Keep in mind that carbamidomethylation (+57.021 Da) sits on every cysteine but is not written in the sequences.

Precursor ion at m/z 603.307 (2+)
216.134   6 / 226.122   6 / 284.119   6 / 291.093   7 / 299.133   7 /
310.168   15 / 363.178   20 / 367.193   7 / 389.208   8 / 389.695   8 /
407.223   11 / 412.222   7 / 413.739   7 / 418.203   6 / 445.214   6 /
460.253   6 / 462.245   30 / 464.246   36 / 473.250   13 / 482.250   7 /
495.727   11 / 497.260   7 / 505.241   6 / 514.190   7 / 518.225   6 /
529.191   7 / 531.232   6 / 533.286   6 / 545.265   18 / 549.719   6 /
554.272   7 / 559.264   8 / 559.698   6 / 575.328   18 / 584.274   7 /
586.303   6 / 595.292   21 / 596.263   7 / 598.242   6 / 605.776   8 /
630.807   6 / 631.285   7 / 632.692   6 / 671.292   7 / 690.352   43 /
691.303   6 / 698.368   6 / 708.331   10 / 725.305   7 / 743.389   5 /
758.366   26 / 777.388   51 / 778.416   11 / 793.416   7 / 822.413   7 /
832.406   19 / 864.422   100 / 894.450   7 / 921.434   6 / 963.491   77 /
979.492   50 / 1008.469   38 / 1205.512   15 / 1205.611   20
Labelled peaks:
363.18 → y3
462.25 → y4
575.33 → y5
690.35 → y6
777.39 → y7
864.42 → y8
963.49 → y9
482.25 → y9 2+
631.29 → b6
445.21 → y4-NH3
1205.61 → precursor
Best hit: EIVSSDIVGMR (confidence 99%)
Mods: none
Formula: C50H88N14O18S
Calculated mass: 1204.6122 Da
Explained intensity: 41%
Bonds covered: 7 of 10
Neutral mass: 1204.599 Da
Specificity: one end was not made by the enzyme
Order taken from the database: E1-I2, G9-R11

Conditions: Digestion enzyme: trypsin.